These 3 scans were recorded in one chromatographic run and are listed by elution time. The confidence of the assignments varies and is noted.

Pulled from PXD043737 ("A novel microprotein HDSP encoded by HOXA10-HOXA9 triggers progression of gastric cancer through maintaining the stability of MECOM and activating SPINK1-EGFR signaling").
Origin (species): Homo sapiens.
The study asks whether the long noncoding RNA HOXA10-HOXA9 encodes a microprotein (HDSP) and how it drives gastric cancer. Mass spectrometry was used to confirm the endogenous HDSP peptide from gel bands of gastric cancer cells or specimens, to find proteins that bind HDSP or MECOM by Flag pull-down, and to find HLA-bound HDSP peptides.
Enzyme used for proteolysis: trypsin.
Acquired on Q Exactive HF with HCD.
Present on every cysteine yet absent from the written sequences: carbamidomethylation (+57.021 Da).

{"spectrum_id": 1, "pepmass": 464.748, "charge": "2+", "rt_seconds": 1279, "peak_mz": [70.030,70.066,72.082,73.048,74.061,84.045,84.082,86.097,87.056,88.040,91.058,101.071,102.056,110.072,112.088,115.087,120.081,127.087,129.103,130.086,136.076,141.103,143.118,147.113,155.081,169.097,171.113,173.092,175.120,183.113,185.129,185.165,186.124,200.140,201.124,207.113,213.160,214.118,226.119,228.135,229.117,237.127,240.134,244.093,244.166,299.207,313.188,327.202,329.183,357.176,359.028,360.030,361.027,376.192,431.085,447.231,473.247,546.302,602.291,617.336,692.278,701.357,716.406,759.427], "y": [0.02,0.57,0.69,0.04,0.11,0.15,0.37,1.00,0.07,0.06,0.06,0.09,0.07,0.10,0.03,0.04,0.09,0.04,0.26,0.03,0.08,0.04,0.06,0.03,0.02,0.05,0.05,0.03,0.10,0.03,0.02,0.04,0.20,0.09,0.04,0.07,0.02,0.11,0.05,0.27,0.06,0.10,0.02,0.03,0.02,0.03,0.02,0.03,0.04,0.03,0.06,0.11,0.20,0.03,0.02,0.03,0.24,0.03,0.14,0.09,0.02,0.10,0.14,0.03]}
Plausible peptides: not identified
Measured neutral mass: 927.481 Da

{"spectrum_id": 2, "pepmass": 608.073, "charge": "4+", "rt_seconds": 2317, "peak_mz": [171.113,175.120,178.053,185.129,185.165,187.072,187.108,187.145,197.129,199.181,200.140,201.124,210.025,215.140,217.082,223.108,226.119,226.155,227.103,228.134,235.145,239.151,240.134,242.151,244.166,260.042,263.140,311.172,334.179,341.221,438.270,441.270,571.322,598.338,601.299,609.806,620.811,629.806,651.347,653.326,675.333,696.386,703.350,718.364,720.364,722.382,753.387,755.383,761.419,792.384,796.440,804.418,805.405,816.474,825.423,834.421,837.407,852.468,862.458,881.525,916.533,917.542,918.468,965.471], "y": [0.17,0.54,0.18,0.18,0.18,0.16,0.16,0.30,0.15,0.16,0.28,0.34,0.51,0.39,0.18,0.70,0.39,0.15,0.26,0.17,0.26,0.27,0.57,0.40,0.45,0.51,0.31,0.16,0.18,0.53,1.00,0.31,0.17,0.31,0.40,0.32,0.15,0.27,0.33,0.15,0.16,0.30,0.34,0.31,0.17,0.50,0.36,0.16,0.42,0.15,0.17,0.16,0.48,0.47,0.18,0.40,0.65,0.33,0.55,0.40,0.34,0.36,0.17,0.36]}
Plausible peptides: unassigned
Measured neutral mass: 2428.263 Da

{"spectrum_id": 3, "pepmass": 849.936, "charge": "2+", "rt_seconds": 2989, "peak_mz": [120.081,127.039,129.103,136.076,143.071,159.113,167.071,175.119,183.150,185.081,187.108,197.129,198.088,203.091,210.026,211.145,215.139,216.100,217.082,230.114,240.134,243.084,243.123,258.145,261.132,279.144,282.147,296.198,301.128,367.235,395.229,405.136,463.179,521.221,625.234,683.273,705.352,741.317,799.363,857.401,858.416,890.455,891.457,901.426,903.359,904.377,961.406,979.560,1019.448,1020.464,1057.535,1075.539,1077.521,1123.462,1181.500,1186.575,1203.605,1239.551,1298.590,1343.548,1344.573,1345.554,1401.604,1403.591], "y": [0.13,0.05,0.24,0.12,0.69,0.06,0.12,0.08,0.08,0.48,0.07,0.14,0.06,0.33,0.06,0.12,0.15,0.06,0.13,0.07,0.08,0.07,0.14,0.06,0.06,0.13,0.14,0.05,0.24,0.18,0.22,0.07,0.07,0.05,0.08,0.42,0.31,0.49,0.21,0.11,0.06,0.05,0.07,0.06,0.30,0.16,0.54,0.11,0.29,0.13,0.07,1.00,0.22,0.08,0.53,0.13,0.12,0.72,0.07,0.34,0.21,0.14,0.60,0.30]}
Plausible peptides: none found
Measured neutral mass: 1697.857 Da